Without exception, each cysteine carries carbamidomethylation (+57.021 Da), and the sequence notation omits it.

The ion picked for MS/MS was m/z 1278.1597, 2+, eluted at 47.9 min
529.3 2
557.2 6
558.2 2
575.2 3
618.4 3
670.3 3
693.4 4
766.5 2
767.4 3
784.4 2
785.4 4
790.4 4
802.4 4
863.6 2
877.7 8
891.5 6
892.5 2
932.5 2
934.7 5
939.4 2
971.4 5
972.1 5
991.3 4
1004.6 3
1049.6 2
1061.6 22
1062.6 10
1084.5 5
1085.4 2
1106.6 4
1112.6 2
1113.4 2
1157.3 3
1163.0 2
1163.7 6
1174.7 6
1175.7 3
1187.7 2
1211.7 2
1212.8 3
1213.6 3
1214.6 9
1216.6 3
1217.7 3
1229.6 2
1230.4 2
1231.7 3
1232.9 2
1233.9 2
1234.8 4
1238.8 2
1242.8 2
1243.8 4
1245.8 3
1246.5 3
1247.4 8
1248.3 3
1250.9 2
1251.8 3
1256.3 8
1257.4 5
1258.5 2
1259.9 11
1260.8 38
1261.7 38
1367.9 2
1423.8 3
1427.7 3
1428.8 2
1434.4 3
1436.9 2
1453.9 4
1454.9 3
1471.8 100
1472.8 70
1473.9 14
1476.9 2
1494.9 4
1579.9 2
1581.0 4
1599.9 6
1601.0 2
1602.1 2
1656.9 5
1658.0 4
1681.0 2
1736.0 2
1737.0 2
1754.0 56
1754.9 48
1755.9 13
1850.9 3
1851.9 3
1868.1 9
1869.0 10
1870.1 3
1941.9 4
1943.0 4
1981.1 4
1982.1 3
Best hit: ETTGWLNPGKPVTIGITSGASTPDR (very high)
Molecular formula: C111H179N31O38; Calculated monoisotopic mass: 2554.3027 Da; Explained intensity: 56%; Bonds covered: 11 of 24; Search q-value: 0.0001; Observed mass: 2554.305 Da
Ion assignments: 790.4 (y8), 891.5 (y9), 1004.6 (y10), 1061.6 (y11), 1174.7 (y12), 1471.8 (y15), 1599.9 (y16), 1656.9 (y17), 1754.0 (y18), 1868.1 (y19), 1112.6 (y22^2+), 802.4 (b7), 1084.5 (b10), 1494.9 (b14), 1453.9 (y15-H2O), 1736.0 (y18-H2O), 1850.9 (y19-NH3), 670.3 (b6-H2O), 784.4 (b7-H2O), 785.4 (b7-NH3), 939.4 (b9-NH3), 1476.9 (b14-H2O), 892.5 (y9 isotope), 1062.6 (y11 isotope), 1085.4 (b10 isotope), 1175.7 (y12 isotope), 1472.8 (y15 isotope), 1601.0 (y16 isotope), 1658.0 (y17 isotope), 1754.9 (y18 isotope), 1851.9 (y19-NH3 isotope), 1869.0 (y19 isotope)

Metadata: Sample organism: Chlamydomonas reinhardtii. The sample: run type: fraction series; material: whole cells; fraction: 50. Cleavage enzyme: trypsin. The fragments were produced by CID. Fragment masses are of low resolution, good to about 0.5 m/z.